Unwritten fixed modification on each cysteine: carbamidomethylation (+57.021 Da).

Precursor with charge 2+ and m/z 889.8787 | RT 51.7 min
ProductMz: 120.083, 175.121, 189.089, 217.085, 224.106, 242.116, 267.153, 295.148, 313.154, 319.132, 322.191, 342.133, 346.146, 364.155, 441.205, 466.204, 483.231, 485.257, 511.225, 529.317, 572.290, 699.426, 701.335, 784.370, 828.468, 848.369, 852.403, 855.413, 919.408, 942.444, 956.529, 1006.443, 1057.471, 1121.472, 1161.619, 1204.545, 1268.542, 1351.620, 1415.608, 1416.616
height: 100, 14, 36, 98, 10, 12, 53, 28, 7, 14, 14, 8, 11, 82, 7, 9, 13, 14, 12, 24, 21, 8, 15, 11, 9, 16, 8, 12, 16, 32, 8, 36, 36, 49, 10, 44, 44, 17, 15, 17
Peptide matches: {"SEFFFDSAM(ox)ESYFR": 0.99}
Error: +7.6 ppm
Protein match: Phospholipid transfer protein (PLTP, P55058)
Order not fixed by the main ion series: S1-E2
Fragment ions: 175.121 is y1 | 322.191 is y2 | 485.257 is y3 | 572.290 is y4 | 701.335 is y5 | 848.369 is y6 | 919.408 is y7 | 1006.443 is y8 | 1121.472 is y9 | 1268.542 is y10 | 1415.608 is y11 | 217.085 is b2 | 364.155 is b3 | 511.225 is b4 | 784.370 is y6-CH4SO | 855.413 is y7-CH4SO | 942.444 is y8-CH4SO | 1057.471 is y9-CH4SO | 1204.545 is y10-CH4SO | 1351.620 is y11-CH4SO | 346.146 is b3-H2O | 189.089 is a2 | 483.231 is a4 | 267.153 is FF-CO internal | 295.148 is FF internal | 120.083 is imm(F) | 1416.616 is y11 13C

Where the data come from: organism=Homo sapiens. Ions fragmented via HCD.